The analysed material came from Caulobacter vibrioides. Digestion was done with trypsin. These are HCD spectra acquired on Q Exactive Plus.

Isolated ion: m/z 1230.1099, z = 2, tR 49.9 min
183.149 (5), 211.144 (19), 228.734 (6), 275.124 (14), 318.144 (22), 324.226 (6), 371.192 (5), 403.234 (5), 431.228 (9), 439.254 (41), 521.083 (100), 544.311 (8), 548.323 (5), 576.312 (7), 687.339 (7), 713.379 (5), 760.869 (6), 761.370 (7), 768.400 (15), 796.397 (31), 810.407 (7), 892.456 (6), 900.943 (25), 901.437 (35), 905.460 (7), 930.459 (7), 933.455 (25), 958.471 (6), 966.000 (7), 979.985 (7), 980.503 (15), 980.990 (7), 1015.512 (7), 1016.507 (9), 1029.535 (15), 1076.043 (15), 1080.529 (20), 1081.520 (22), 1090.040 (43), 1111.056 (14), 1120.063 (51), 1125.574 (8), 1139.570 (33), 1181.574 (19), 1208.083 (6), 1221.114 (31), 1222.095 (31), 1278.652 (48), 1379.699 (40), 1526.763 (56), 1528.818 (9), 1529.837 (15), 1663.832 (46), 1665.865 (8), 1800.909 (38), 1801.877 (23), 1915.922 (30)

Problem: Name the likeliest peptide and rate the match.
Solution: GYPLLDHHFTPRPGAAETAFVY
How sure: high, 99%

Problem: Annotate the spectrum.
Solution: 1379.699 = y13, 1526.763 = y14, 1663.832 = y15, 1800.909 = y16, 900.943 = y16(2+), 1915.922 = y17, 958.471 = y17(2+), 1120.063 = y20(2+), 318.144 = b3, 431.228 = b4, 544.311 = b5, 796.397 = b7, 933.455 = b8, 1080.529 = b9, 1181.574 = b10, 930.459 = b17(2+), 980.990 = b18(2+), 1016.507 = b19(2+), 1090.040 = b20(2+), 1139.570 = b21(2+), 1111.056 = y20-H2O(2+), 1081.520 = b20-NH3(2+), 403.234 = a4, 768.400 = a7, 905.460 = a8, 1221.114 = p-H2O(2+), 183.149 = int. PL-CO, 211.144 = int. PL, 275.124 = int. HH, 324.226 = int. PLL, 439.254 = int. PLLD, 576.312 = int. PLLDH, 901.437 = y16(2+) 13C

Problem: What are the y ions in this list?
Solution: y13, y14, y15, y16, y17 and y20.